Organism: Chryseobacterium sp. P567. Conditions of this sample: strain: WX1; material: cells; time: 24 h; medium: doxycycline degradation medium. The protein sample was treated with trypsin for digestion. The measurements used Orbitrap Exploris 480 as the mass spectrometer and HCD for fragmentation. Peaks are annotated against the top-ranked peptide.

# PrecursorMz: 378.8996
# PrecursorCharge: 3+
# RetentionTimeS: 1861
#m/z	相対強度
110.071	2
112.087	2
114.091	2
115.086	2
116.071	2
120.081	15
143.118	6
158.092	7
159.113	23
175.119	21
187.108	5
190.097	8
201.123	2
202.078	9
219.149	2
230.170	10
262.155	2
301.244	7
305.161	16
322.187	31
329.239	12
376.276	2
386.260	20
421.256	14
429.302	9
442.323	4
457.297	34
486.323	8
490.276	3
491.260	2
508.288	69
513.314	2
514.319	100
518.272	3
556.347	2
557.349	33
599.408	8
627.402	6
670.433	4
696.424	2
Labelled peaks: {"R-NH3 immonium": 112.09, "F immonium": 120.08, "y1-NH3": 158.09, "internal SV-CO": 159.11, "y1": 175.12, "internal SV": 187.11, "internal IS": 201.12, "whole tag": 230.17, "a1": 301.24, "y2-NH3": 305.16, "y2": 322.19, "b1": 329.24, "b2": 386.26, "y3": 421.26, "a3": 429.30, "b3": 457.30, "a4": 486.32, "y4-H2O": 490.28, "y4-NH3": 491.26, "y4": 508.29, "b4": 514.32, "a5": 599.41, "b5": 627.40, "b6-H2O": 696.42}
Likeliest peptide: (tmt)-VGAGISVFR (leaning) or (tmt)-VGAGLSVFR (doubtful)
Precursor neutral mass: 1133.677 Da